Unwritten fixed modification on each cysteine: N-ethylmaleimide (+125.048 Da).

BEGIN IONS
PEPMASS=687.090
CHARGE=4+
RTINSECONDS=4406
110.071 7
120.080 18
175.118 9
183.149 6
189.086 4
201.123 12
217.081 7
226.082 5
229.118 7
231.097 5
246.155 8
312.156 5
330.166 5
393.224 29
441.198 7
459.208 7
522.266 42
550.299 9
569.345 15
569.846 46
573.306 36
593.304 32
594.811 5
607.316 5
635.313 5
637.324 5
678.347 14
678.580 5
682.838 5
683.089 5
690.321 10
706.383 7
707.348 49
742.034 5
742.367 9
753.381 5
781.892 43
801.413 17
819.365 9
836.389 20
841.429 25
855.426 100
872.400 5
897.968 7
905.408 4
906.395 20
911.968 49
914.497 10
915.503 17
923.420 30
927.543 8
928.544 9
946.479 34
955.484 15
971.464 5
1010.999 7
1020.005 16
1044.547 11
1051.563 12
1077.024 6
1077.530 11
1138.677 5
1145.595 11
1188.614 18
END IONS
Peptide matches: {"VALEHGVTMIHPGYGFLSENAEFAR": "near certain, 99%"}
Theoretical neutral mass: 2744.3381 Da
Cleavages seen: 16 of 24
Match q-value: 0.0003
Neutral mass: 2744.331 Da
Peak identities: y1 175.118, y2 246.155, y3 393.224, y4 522.266, y5 593.304, y6 707.348, y7 836.389, y8 923.420, b5 550.299, b6 607.316, b7 706.383, b10 1051.563, b11 1188.614, b11^2+ 594.811, b14^2+ 753.381, b15^2+ 781.892, b16^2+ 855.426, b17^2+ 911.968, b18^2+ 955.484, b18^3+ 637.324, b19^2+ 1020.005, b20^2+ 1077.024, b21^3+ 742.034, y6-17 690.321, y7-17 819.365, y8-18 905.408, y8-17 906.395, b18-18^2+ 946.479, b19-18^2+ 1010.999, prec-17^4+ 682.838, internal-SE-28 189.086, internal-VT 201.123, internal-SE 217.081, internal-LSE-18 312.156, internal-LSE 330.166, Imm-H 110.071, Imm-F 120.080, prec-17^4+ isotope 683.089, b21^3+ isotope 742.367, b20^2+ isotope 1077.530

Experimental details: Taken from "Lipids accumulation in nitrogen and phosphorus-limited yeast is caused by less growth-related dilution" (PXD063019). The study covers Yarrowia lipolytica and Rhodotorula toruloides. Experimental condition: strain: IFO0880; material: cells; method: label-free data-dependent acquisition, Orbitrap Fusion Lumos. The digesting enzyme was trypsin. Fragmentation used: HCD.